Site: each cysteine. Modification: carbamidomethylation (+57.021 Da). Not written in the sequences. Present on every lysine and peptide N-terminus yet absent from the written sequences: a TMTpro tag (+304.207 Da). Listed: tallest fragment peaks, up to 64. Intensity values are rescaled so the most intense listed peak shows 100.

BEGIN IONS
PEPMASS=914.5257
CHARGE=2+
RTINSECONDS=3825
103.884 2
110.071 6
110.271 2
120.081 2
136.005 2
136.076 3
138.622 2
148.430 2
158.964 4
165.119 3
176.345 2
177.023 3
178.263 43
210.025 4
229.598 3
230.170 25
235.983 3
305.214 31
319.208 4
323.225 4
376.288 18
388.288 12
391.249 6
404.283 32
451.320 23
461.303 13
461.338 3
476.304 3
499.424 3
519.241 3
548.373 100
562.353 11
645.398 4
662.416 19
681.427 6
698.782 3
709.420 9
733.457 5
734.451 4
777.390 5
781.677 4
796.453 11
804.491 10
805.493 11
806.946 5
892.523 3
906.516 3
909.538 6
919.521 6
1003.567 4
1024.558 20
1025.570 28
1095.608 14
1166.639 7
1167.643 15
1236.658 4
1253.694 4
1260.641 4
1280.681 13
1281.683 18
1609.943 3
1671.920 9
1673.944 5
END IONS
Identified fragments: Imm-F = 120.081 | tag ion = 305.214 | a1 = 376.288 | b1 = 404.283 | y1 = 451.320 | b2 = 461.303 | y2 = 548.373 | b3 = 562.353 | y3 = 662.416 | a4 = 681.427 | b4 = 709.420 | y4 = 733.457 | b5 = 796.453 | y5 = 804.491 | b6 = 909.538 | y6 = 919.521 | b7 = 1024.558 | b8 = 1095.608 | b9 = 1166.639 | b10 = 1280.681 | b10 isotope = 1281.683
Top candidate: VGTFSLDAANPK 99%
Chemical formula: C70[13C]14H136N16[15N]4O24 | Calculated monoisotopic mass: 1827.0387 Da | Mass error: -1.0 ppm | Share of listed intensity explained: 59% | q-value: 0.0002 | Protein's organism: Mus musculus

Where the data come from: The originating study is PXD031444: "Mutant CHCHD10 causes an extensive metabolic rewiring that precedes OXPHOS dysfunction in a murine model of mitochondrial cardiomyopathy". The sample originates from Mus musculus. Sample details: material: heart. The digesting enzyme was trypsin. Spectra were recorded on Orbitrap Fusion Lumos using HCD fragmentation.